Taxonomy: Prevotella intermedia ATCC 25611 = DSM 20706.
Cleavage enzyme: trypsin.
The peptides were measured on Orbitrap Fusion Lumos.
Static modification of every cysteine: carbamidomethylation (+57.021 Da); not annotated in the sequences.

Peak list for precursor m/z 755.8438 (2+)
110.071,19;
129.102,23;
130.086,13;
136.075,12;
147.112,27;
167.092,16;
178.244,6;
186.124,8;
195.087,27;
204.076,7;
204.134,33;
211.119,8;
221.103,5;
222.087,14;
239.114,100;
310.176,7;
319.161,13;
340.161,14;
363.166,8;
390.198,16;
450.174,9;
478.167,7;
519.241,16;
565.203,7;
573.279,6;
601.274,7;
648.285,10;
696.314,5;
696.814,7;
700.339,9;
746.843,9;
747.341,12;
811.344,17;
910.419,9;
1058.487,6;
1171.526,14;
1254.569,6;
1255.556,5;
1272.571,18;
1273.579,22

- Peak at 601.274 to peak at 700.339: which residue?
  The gap equals 99.065 and corresponds to valine (V), which has a residue mass of 99.068.

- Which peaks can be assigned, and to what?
  y1 (147.112) | y2 (204.134) | y3 (319.161) | y4 (390.198) | y5 (519.241) | y6 (648.285) | y7 (811.344) | y8 (910.419) | y10 (1171.526) | y11 (1272.571) | b2 (239.114) | b3 (340.161) | b5 (601.274) | b6 (700.339) | y1-H2O (129.102) | y1-NH3 (130.086) | y2-H2O (186.124) | y11-H2O (1254.569) | y11-NH3 (1255.556) | y12-H2O^2 (696.314) | b2-H2O (221.103) | a2 (211.119) | a5 (573.279) | p-H2O^2 (746.843) | internal TNF (363.166) | H immonium (110.071) | Y immonium (136.075) | y12-H2O^2 iso1 (696.814) | p-H2O^2 iso1 (747.341) | y11 iso1 (1273.579)

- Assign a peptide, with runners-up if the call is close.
  THTNFVYEEADGK
Match probability: 0.99
Not ruled out: n/a

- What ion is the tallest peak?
  Peak at m/z 239.114, assigned b2: the first 2 residues (TH), charge 1+.